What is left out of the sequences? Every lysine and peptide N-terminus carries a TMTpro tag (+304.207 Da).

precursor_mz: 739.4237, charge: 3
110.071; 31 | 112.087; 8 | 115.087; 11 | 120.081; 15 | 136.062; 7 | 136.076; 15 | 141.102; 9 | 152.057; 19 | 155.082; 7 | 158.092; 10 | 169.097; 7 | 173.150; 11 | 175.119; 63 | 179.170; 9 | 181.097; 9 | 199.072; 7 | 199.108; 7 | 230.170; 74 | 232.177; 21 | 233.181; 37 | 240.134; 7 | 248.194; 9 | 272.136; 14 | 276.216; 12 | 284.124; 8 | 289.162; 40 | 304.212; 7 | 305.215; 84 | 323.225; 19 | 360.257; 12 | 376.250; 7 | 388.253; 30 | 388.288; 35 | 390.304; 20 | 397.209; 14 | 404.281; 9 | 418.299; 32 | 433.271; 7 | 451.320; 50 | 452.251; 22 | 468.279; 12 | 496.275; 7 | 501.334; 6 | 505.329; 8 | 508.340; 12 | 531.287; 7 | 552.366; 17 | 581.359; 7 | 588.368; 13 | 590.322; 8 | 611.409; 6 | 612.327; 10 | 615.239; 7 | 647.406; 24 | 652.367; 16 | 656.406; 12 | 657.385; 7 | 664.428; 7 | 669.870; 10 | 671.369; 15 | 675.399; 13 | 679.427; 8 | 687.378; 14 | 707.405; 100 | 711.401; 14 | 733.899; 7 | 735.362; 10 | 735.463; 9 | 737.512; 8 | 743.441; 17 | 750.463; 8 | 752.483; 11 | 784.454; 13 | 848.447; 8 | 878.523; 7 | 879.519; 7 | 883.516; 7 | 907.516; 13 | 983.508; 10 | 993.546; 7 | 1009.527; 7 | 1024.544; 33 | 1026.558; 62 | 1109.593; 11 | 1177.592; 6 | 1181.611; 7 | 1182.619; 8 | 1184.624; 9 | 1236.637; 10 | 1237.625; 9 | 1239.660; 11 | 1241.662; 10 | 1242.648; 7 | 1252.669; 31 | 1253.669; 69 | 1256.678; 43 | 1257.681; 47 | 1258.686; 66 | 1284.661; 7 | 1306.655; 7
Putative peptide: KLEEDDQAKDI (strong)
Modifications: only the fixed ones
Elemental formula: C78[13C]21H165N17[15N]6O32
Calculated mass: 2215.2518 Da
Error: -1.1 ppm
Backbone bonds with an ion: 6 of 10
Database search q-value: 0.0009
Source protein: YEATS domain-containing protein 4 (YEATS4, O95619)
Residues: 217-227
Organism: Homo sapiens
Marked peaks: 305.22 -> whole tag, 669.87 -> b6²⁺, 1237.63 -> y8, 679.43 -> y3, 737.51 -> b1, 750.46 -> y4, 879.52 -> y5 iso1, 733.90 -> b7²⁺, 878.52 -> y5, 993.55 -> y6

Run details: Sample organism: Homo sapiens. Conditions of this sample: strain: LNCaP; material: nuclear lysate. Proteolysis was carried out with trypsin. Precursors were fragmented using HCD; instrument: Orbitrap Exploris 480.